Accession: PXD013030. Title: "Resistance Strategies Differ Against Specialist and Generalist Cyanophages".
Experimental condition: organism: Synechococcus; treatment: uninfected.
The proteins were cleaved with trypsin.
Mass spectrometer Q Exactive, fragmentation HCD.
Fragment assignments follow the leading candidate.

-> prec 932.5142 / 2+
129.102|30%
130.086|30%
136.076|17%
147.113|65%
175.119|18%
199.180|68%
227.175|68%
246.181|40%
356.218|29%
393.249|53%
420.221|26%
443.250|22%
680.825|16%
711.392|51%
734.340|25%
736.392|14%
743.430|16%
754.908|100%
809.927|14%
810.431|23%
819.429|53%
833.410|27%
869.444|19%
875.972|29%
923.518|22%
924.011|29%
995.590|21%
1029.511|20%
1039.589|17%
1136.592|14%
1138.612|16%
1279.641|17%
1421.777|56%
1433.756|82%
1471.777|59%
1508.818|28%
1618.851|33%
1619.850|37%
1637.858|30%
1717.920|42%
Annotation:
- 147.113: y1
- 246.181: y2
- 393.249: y3
- 869.444: y7
- 1421.777: y12
- 711.392: y12++
- 1508.818: y13
- 754.908: y13++
- 1637.858: y14
- 819.429: y14++
- 875.972: y15++
- 227.175: b2
- 356.218: b3
- 443.250: b4
- 995.590: b9
- 1471.777: b13
- 736.392: b13++
- 1618.851: b14
- 809.927: b14++
- 1717.920: b15
- 129.102: y1-H2O
- 130.086: y1-NH3
- 1619.850: y14-H2O
- 810.431: y14-H2O++
- 199.180: a2
- 136.076: immonium Y
First choice: ILESPSVLRPTYDFVK
Certainty: almost certain
Modified residues: none; Elemental formula: C87H138N20O25; Calculated mass: 1863.0142 Da; Error: -0.2 ppm; Matched intensity: 75%; Bond coverage: 8 of 15; Precursor neutral mass: 1863.014 Da; Residues whose order the peaks leave open: P5-R9, P10-D13